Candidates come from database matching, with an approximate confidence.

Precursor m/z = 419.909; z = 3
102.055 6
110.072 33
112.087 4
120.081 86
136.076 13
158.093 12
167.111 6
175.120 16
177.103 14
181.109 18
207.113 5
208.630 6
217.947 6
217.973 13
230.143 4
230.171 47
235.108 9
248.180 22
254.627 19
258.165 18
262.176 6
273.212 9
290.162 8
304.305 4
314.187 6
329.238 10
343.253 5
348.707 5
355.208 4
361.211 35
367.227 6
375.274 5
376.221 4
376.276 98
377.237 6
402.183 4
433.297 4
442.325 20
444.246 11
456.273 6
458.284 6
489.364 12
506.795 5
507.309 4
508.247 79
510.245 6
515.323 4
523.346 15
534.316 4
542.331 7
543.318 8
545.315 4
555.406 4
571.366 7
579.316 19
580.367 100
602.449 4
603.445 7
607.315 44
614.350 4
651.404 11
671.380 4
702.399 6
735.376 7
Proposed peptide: (+229.16)-MM(+15.99)VAGFK(+229.16)
Confidence: very strong, 99%
Alternatives: none
Modified residues: a TMT 6/10/11-plex tag on the N-terminus, oxidation on M2 and a TMT 6/10/11-plex tag on K7; Theoretical neutral mass: 1256.7027 Da; Matched intensity: 59%; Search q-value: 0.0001; Precursor neutral mass: 1256.705 Da
Ions assigned: 120.081 Imm-F, 230.171 whole tag, 262.176 y2^2+, 361.211 b1, 367.227 y5-NH3^2+, 376.276 y1, 444.246 b2-CH4SO, 508.247 b2, 523.346 y2, 543.318 b3-CH4SO, 579.316 a3, 580.367 y3, 607.315 b3, 614.350 b4-CH4SO, 651.404 y4, 671.380 b5-CH4SO, 735.376 b5

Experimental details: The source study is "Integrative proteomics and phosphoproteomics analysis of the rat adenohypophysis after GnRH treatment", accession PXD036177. Species sampled: Rattus norvegicus. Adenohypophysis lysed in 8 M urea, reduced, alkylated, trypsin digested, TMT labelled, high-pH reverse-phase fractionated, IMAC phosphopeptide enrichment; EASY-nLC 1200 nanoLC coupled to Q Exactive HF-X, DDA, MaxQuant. Cleaved with trypsin. The data were collected using HCD fragmentation.